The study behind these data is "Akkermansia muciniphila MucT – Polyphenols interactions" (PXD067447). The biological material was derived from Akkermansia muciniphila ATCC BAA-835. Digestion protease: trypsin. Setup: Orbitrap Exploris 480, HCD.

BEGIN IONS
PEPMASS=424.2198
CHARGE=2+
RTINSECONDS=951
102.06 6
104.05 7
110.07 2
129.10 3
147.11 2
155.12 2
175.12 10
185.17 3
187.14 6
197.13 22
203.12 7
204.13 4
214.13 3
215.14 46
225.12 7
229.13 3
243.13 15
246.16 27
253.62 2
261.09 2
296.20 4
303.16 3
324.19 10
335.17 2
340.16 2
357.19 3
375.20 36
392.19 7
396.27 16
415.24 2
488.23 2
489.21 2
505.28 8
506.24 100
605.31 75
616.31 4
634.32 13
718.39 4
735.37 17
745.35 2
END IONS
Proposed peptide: ELVMEAR (confidence 99%)
Modifications: none
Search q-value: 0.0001
Observed mass: 846.425 Da
Order taken from the database: none
Matched peaks: a1 at 102.06, Imm-M at 104.05, y1 at 175.12, a2 at 215.14, b2-H2O at 225.12, y2-NH3 at 229.13, b2 at 243.13, y2 at 246.16, y4 2+ at 253.62, int. ME at 261.09, y5 2+ at 303.16, b3-H2O at 324.19, y3-H2O at 357.19, y3 at 375.20, y4-H2O at 488.23, y4-NH3 at 489.21, y4 at 506.24, y5 at 605.31, y6 at 718.39